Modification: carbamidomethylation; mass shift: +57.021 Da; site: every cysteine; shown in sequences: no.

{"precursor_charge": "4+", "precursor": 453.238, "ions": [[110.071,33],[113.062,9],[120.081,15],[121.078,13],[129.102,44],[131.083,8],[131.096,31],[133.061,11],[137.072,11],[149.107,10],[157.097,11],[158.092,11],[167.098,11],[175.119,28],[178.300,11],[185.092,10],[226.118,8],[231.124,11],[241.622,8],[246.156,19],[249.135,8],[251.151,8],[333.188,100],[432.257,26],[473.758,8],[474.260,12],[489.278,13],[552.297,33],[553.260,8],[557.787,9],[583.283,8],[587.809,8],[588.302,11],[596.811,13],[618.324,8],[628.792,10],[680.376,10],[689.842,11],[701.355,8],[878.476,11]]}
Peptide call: KHTDTLLHVM[Oxidation]EGVSAR [99%]
Modified residues: oxidation on M10
Matched intensity: 63%
Precursor neutral mass: 1808.923 Da
Peaks accounted for:
110.071: imm(H)
129.102: internal GV-CO
157.097: internal GV
158.092: y1-NH3
167.098: y3^2
175.119: y1
241.622: b4^2
246.156: y2
249.135: b2-NH3
251.151: internal LH
333.188: y3
432.257: y4
473.758: b8^2
489.278: y5
557.787: y10^2
583.283: b5
587.809: b10-H2O^2
588.302: b10-NH3^2
596.811: b10^2
618.324: y6
689.842: b12^2
701.355: y7-CH4SO

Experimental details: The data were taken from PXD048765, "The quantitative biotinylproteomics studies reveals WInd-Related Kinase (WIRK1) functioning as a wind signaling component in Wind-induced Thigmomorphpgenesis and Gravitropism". This one is from Arabidopsis thaliana. Mass spectrometer used: Orbitrap Fusion Lumos.